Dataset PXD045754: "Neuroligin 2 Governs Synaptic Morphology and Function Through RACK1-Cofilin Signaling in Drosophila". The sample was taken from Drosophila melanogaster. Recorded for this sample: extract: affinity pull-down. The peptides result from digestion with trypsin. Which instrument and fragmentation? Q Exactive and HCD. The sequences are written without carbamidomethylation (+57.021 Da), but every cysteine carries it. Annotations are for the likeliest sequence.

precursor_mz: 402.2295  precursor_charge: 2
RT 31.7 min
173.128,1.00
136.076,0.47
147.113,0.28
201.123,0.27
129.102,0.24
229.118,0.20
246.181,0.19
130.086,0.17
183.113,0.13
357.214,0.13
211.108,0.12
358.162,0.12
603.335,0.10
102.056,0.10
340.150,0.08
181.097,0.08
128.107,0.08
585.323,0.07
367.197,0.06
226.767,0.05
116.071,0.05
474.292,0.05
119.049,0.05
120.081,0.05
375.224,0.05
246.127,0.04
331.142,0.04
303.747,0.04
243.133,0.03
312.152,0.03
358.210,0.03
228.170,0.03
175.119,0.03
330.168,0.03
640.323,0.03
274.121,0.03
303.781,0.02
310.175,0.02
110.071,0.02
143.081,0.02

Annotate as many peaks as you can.
a2 = 173.13 | y1 = 147.11 | b2 = 201.12 | y1-H2O = 129.10 | int. EV = 229.12 | y2 = 246.18 | y1-NH3 = 130.09 | b2-H2O = 183.11 | y3-H2O = 357.21 | int. EV-H2O = 211.11 | int. EVE = 358.16 | y5 = 603.34 | imm(E) = 102.06 | int. EVE-H2O = 340.15 | y5-H2O = 585.32 | y4 = 474.29 | y3 = 375.22 | int. LE = 243.13 | b3-H2O = 312.15 | y2-H2O = 228.17 | b3 = 330.17

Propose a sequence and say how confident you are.
- SLEVEVK (0.99)

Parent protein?
Paramyosin, long form (Prm, P35415), residues 715 to 721.